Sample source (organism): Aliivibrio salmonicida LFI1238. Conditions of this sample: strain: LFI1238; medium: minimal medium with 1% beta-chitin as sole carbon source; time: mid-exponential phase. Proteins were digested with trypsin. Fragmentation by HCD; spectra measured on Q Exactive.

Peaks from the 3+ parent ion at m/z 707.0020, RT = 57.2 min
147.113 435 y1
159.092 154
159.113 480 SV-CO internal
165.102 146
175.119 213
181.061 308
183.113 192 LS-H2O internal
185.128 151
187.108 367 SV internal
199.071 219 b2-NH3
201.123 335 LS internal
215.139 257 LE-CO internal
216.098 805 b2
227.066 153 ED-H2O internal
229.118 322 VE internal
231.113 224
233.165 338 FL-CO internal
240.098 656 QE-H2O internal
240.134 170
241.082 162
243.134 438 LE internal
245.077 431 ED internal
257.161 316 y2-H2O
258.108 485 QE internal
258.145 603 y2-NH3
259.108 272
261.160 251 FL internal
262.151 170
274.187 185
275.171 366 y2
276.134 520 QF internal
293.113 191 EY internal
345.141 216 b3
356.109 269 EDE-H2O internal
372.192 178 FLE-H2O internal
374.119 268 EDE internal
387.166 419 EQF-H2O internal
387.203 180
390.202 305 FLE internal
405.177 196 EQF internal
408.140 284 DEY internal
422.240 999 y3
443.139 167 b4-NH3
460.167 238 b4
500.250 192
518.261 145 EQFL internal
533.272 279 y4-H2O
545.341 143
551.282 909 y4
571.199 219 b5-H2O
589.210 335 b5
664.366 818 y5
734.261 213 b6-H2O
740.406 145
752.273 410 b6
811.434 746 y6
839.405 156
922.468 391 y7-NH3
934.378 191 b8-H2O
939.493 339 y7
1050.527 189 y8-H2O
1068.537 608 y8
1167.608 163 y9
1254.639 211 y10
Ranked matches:
#1 SQEDEYLSVEQFLEFQK 0.99
PTMs: none | Elemental formula: C95H139N21O34 | Error: +2.3 ppm | Species: Aliivibrio salmonicida | Neutral mass: 2117.984 Da